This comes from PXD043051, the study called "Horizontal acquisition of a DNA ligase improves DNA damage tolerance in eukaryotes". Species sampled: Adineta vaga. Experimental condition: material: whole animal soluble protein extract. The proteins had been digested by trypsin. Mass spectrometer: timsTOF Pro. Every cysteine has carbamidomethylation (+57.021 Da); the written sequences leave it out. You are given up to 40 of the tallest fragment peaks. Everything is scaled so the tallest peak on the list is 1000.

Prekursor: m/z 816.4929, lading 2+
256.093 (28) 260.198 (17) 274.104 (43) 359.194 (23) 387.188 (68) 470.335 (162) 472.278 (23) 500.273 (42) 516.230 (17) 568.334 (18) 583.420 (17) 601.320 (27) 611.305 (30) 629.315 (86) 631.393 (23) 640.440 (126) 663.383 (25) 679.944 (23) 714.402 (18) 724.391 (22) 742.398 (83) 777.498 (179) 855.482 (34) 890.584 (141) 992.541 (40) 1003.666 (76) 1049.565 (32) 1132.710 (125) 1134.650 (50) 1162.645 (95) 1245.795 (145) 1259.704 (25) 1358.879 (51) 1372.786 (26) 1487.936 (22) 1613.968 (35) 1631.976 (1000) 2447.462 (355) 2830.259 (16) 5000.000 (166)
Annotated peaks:
256.093: b3-H2O
260.198: y2
274.104: b3
359.194: a4
387.188: b4
470.335: y4
472.278: a5
500.273: b5
583.420: y5
601.320: a6
611.305: b6-H2O
629.315: b6
640.440: y6
679.944: y12++
714.402: a7
724.391: b7-H2O
742.398: b7
777.498: y7
855.482: b8
890.584: y8
992.541: b9
1003.666: y9
1049.565: b10
1132.710: y10
1134.650: a11
1162.645: b11
1245.795: y11
1259.704: b12
1358.879: y12
1372.786: b13
1631.976: prec
ID: GSEILEILHGLPLIK
Certainty: 99%
Modified residues: none
Molecular formula: C76H130N18O21
Precursor mass error: +3.3 ppm
Matched intensity: 81%
Cleavages seen: 11 of 14
Precursor neutral mass: 1630.971 Da
Residues the ladder does not order: G1-E3, I14-K15